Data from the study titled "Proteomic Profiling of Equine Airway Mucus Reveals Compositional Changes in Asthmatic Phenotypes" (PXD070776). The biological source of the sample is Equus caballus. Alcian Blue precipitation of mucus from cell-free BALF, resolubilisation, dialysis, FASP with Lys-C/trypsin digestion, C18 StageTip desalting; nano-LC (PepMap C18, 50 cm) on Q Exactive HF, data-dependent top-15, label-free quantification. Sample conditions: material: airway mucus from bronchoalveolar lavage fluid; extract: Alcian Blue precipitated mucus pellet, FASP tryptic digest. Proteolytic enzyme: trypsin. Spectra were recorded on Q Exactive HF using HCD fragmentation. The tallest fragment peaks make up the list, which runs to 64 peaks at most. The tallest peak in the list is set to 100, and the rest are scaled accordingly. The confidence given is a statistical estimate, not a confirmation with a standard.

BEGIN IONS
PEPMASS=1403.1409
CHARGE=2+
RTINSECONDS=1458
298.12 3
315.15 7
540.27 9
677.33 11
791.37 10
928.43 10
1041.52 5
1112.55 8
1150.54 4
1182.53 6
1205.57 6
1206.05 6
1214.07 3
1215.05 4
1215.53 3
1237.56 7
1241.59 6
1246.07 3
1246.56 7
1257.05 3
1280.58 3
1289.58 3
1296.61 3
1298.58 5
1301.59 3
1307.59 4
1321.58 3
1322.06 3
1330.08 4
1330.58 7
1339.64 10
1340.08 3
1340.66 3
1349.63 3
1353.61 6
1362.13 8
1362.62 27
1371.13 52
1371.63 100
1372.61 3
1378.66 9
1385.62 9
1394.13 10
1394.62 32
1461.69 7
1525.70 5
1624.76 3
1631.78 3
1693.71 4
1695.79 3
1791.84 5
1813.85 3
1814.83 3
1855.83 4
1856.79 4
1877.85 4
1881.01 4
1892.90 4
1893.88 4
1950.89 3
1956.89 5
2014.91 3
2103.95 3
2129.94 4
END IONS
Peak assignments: {"540.27": "y4", "677.33": "y5", "791.37": "y6", "928.43": "y7", "1041.52": "y8", "1112.55": "y9", "1241.59": "y10", "1378.66": "y11", "1525.70": "y12", "1624.76": "y13", "1695.79": "y14", "1855.83": "y15", "1956.89": "y16", "2103.95": "y17", "1246.07": "y21(2+)", "315.15": "b2", "1280.58": "b11", "1693.71": "b14", "1877.85": "b16", "2014.91": "b17", "1215.05": "b20(2+)", "1330.08": "b22(2+)", "1461.69": "y12-CH4SO", "1791.84": "y15-CH4SO", "1214.07": "y21-CH4SO(2+)", "1237.56": "y21-NH3(2+)", "1301.59": "y22-NH3(2+)", "298.12": "b2-NH3", "1813.85": "b16-CH4SO", "1950.89": "b17-CH4SO", "1206.05": "b20-H2O(2+)", "1257.05": "b21-NH3(2+)", "1321.58": "b22-NH3(2+)", "1371.13": "p-CH4SO(2+)", "1394.13": "p-H2O(2+)", "1394.62": "p-NH3(2+)", "1246.56": "y21(2+) iso1", "1330.58": "b22(2+) iso1", "1371.63": "p-CH4SO(2+) iso1"}
Peptide candidates: {"WQQGTTFTC[Carbamidomethyl]AVM[Oxidation]HEALHNHYTEK": 0.99}
PTMs: carbamidomethylation on C9 and oxidation on M12
Calculated monoisotopic mass: 2804.2435 Da
Precursor mass error: +8.5 ppm
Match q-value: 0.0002
Precursor neutral mass: 2804.267 Da
Order not shown by the fragments: W1-Q2, Q3-T6, T21-E22